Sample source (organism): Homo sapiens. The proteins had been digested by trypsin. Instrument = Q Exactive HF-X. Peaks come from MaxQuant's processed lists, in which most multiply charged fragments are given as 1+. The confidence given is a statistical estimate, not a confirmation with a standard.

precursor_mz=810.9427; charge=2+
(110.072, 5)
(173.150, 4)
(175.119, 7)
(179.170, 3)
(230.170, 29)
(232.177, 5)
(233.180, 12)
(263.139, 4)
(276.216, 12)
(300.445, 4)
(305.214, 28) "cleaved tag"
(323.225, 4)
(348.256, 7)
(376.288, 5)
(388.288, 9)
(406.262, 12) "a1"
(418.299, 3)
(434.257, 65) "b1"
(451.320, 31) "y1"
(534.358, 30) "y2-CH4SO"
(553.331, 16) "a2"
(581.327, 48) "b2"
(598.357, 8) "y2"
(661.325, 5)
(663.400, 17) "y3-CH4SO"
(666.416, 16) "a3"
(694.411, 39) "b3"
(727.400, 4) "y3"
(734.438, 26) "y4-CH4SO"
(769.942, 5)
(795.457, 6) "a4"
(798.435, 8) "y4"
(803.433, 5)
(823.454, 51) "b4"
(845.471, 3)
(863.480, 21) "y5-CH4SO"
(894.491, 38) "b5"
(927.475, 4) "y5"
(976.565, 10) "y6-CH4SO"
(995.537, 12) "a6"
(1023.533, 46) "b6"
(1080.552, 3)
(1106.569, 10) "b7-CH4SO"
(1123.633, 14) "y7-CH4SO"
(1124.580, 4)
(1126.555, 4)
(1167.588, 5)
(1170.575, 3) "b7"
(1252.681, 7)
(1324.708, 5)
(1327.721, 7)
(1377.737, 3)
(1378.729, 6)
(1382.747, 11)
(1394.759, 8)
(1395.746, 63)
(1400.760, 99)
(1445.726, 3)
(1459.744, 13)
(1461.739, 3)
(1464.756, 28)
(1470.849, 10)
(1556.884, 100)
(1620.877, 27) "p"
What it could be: {"(+304.21)-EFIEAEM(+15.99)K(+304.21)": 0.99}
PTMs: a TMTpro tag on the N-terminus, oxidation on M7 and a TMTpro tag on K8
Chemical formula: C60[13C]14H119N11[15N]4O22S
Mass error: -1.1 ppm
Share of listed intensity explained: 53%
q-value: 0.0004
From protein: NAD(P) transhydrogenase, mitochondrial (NNT, Q13423)
Residues: 295-302
Neutral mass: 1619.871 Da
Residues whose order the peaks leave open: none